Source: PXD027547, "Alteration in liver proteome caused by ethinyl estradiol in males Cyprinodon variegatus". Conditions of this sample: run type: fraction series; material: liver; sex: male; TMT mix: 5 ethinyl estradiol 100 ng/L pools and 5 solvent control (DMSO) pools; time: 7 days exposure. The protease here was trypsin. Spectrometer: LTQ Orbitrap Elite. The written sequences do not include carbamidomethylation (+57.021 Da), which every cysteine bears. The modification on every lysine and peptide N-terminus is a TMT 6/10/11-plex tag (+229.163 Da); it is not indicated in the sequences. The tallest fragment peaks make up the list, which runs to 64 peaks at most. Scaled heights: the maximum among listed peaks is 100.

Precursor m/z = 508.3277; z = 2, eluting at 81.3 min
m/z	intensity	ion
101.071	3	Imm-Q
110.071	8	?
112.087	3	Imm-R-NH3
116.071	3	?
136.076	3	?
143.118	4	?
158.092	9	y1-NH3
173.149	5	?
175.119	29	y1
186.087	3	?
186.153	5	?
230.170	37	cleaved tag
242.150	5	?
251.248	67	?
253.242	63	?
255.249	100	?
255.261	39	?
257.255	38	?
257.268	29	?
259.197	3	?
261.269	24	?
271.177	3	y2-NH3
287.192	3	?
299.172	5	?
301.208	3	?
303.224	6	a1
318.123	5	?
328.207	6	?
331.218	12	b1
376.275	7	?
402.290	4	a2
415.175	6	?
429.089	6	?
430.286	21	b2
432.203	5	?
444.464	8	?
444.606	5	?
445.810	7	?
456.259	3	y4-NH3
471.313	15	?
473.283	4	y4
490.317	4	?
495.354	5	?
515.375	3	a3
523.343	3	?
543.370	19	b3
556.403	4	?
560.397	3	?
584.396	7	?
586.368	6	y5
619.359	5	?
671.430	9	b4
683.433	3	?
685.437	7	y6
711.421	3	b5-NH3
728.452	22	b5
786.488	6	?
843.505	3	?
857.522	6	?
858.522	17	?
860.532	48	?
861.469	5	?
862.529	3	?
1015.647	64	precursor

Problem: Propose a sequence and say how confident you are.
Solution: TVLQGIR
Probability correct: 99%

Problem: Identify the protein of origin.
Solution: Proline dehydrogenase (A0A3Q2GC45), residues 436 to 442; number of other genes with the same peptide: 1.

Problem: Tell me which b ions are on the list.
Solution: b1, b2, b3, b4 and b5.

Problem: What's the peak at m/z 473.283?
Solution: m/z 473.283 is labelled y4, which refers to the last 4 residues (QGIR), charge 1+.

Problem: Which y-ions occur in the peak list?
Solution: y1, y4, y5 and y6.